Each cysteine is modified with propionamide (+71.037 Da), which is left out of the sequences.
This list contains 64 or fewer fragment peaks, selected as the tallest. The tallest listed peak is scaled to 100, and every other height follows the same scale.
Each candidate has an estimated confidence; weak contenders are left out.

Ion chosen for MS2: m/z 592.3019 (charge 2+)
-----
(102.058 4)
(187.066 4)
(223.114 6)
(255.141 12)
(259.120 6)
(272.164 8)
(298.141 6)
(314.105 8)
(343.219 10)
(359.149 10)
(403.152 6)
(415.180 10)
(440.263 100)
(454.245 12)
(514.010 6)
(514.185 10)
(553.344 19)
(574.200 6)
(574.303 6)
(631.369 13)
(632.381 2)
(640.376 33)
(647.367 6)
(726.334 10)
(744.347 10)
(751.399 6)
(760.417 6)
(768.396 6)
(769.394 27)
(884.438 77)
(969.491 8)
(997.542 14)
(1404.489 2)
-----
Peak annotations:
255.141  y2-NH3
272.164  a3
415.180  b4
440.263  y4
553.344  y5
640.376  y6
726.334  b7-H2O
744.347  b7
751.399  y7-H2O
884.438  y8
997.542  y9
Top candidate: GEIDESLPAPR (high)
Chemical formula: C50H82N14O19
Precursor mass error: +1.0 ppm
Matched intensity: 64%
Bond coverage: 6 of 10
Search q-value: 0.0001
Residues the ladder does not order: G1-E2, P8-R11

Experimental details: Sample source (organism): Dicentrarchus labrax. Myofibrillar (Tris/DTT/SDS) or sarcoplasmic (Tris) muscle extracts, acrylamide alkylation, short-GeLC in-gel trypsin digestion, C18 cleanup; nanoLC ChromXP C18 45 min gradient, TripleTOF 5600, IDA library of pooled mixture then SWATH per pool. Sample conditions: run type: pooled QC. Protein cleavage by trypsin. Spectra were acquired on TripleTOF 5600.